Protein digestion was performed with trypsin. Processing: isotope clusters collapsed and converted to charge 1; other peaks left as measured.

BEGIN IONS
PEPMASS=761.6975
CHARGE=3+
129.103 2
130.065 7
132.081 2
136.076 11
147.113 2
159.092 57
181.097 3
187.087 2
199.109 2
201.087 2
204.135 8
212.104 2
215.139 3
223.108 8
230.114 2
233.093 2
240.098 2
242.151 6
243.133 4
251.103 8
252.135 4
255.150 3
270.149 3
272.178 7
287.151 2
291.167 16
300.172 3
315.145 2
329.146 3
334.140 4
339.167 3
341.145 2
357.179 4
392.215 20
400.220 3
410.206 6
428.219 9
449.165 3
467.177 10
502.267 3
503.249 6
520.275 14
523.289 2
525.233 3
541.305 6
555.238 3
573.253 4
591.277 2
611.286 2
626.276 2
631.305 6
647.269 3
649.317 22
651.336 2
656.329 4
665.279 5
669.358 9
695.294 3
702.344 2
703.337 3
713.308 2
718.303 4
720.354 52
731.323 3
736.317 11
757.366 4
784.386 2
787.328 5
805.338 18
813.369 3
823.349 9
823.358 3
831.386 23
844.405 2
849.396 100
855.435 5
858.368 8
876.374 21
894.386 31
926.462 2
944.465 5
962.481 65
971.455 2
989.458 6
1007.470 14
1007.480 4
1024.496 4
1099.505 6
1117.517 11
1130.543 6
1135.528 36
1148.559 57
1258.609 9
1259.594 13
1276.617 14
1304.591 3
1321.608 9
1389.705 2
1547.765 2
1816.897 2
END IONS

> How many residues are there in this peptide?
It has 21 residues.

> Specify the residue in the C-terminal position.
K (lysine).

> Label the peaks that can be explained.
147.113 y1+, 204.135 y2+, 291.167 y3+, 392.215 y4+, 520.275 y5+, 649.317 y6+, 720.354 y7+, 849.396 y8+, 962.481 y9+, 1148.559 y10+, 1276.617 y11+, 1389.705 y12+, 1547.765 y14+, 1816.897 y17+, 251.103 b2+, 467.177 b4+, 665.279 b6+, 736.317 b7+, 823.349 b8+, 894.386 b9+, 1007.470 b10+, 1135.528 b11+, 1321.608 b12+, 129.103 y1-H2O+, 502.267 y5-H2O+, 503.249 y5-NH3+, 631.305 y6-H2O+, 702.344 y7-H2O+, 831.386 y8-H2O+, 944.465 y9-H2O+, 1130.543 y10-H2O+, 1258.609 y11-H2O+, 1259.594 y11-NH3+, 233.093 b2-H2O+, 334.140 b3-H2O+, 449.165 b4-H2O+, 647.269 b6-H2O+, 718.303 b7-H2O+, 805.338 b8-H2O+, 876.374 b9-H2O+, 989.458 b10-H2O+, 1117.517 b11-H2O+, 1304.591 b12-NH3+, 223.108 a2+, 181.097 int PT-H2O, 199.109 int PT, 201.087 int EA, 212.104 int QT-H2O, 215.139 int LE-CO, 230.114 int QT, 242.151 int LQ, 243.133 int LE, 272.178 int WL-CO, 287.151 int QW-CO, 300.172 int WL, 315.145 int QW, 329.146 int AEQ, 357.179 int PTAS, 400.220 int SALQ, 136.076 immonium Y, 159.092 immonium W

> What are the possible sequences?
1) YSTDPTASALQWLEAEQTSGK (very strong)

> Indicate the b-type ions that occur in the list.
b2, b4, b6, b7, b8, b9, b10, b11 and b12.

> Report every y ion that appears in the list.
y1, y2, y3, y4, y5, y6, y7, y8, y9, y10, y11, y12, y14 and y17.

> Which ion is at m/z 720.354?
The peak at m/z 720.354 is the ion y7+, which here means the last 7 residues (AEQTSGK), charge 1+.

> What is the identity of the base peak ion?
What appears at m/z 849.396 is y8+, namely the last 8 residues (EAEQTSGK), charge 1+.